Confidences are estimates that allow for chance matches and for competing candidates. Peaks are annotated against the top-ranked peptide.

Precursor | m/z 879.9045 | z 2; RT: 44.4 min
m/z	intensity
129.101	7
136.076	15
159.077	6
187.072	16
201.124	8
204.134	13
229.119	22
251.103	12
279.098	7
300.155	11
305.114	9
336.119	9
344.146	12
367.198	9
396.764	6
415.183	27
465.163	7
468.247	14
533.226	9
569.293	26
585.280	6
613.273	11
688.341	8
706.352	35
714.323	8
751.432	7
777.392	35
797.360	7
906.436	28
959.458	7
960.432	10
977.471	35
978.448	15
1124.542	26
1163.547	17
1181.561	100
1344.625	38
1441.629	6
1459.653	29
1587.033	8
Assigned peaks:
| m/z | ion |
|---|---|
| 1181.561 | y11 |
| 1344.625 | y12 |
| 977.471 | y9 |
| 777.392 | y7 |
| 706.352 | y6 |
| 1459.653 | y13 |
| 906.436 | y8 |
| 415.183 | b4 |
| 1124.542 | y10 |
| 569.293 | y5 |
| 229.119 | internal DI |
| 1163.547 | y11-H2O |
| 187.072 | b2 |
| 136.076 | Y immonium |
| 468.247 | y4 |
| 204.134 | y2 |
| 344.146 | internal DID |
| 251.103 | internal DY-CO |
| 300.155 | b3 |
| 367.198 | y3 |
| 336.119 | internal DYG |
| 201.124 | internal DI-CO |
| 688.341 | y6-H2O |
| 959.458 | y9-H2O |
| 279.098 | internal DY |
| 129.101 | y1-H2O |
| 159.077 | a2 |
| 1441.629 | y13-H2O |
Likeliest peptide: ADIDYGFAEAHTTYGK 0.99
Calculated mass: 1757.7897 Da; Precursor mass error: +2.7 ppm; Bonds covered: 13 of 15; Measured neutral mass: 1757.794 Da

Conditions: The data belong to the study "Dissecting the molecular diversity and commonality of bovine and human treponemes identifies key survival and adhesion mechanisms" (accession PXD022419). Sample details: organism: Treponema phagedenis; material: cell pellet. Proteins were subjected to digestion with trypsin. Spectrometer: Q Exactive.